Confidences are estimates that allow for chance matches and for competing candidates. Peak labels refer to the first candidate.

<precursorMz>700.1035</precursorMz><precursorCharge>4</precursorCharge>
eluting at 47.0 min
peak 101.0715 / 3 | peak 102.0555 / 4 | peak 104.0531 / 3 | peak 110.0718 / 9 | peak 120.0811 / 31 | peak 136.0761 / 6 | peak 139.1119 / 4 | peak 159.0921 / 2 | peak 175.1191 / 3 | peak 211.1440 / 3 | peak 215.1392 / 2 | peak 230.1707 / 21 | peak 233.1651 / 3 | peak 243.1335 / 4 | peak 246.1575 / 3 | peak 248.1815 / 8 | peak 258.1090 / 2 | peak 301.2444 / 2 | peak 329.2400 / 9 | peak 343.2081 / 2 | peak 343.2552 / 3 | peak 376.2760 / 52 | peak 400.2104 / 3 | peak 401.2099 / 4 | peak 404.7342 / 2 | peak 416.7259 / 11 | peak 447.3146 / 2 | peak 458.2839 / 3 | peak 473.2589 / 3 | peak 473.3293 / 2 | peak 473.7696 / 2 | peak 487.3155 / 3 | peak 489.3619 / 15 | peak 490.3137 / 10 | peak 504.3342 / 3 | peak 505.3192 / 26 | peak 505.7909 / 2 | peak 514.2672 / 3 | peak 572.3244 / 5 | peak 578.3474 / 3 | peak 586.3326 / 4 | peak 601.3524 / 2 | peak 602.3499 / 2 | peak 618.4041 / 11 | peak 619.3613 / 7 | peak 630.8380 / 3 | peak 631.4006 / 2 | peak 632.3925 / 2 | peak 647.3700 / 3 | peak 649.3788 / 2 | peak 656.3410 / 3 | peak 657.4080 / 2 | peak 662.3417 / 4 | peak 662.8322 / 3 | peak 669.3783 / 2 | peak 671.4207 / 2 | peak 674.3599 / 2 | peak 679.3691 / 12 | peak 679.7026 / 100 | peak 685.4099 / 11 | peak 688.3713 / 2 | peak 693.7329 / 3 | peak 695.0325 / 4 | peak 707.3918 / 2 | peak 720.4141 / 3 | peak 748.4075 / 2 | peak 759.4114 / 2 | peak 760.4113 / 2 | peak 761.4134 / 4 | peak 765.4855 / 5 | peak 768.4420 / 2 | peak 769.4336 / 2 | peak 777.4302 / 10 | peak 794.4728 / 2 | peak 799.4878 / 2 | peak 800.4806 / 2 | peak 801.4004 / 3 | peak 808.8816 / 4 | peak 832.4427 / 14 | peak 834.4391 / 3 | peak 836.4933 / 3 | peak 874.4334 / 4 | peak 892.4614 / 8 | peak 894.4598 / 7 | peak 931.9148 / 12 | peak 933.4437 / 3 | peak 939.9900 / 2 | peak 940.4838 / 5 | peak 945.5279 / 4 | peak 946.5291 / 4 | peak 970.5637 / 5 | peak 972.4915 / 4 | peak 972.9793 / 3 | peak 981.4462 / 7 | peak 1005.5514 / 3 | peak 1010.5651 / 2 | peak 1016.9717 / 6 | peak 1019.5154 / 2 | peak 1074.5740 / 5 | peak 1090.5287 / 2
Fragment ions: y1 at 376.2760; F immonium at 120.0811; y2 at 505.3192; intact tag at 230.1707; b14^2+ at 931.9148; y3 at 618.4041; H immonium at 110.0718; b1 at 329.2400; b15^2+ at 981.4462; b16^2+ at 1016.9717; y4 at 765.4855; b12^2+ at 808.8816; b3 at 586.3326; E immonium at 102.0555; y2-H2O at 487.3155; M immonium at 104.0531; Q immonium at 101.0715; a1 at 301.2444
Candidate peptides:
- (+229.16)-VPC(+57.02)NTMFGSQHQMDVAFLEK(+229.16) (0.99)
Modified residues: a TMT 6/10/11-plex tag on the N-terminus, carbamidomethylation on C3 and a TMT 6/10/11-plex tag on K20
Elemental formula: C117[13C]8H195N29[15N]2O35S3
Mass error: +1.6 ppm
Explained intensity: 34%
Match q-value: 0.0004
Source protein: Pyridoxal-dependent decarboxylase domain-containing protein 1 (Pdxdc1, A0A1W2Q6L1)
Location: 241-260
Taxon: Rattus norvegicus
Observed mass: 2796.385 Da
Residues the ladder does not order: P2-C3, N4-Q12, M13-D14

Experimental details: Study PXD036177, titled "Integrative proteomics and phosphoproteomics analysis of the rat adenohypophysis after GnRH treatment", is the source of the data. The biological source of the sample is Rattus norvegicus. Sample details: material: adenohypophysis; multiplexed conditions: negative control and GnRH (gonadorelin) treated. The digesting enzyme was trypsin. Instrument = Q Exactive HF; fragmentation = HCD.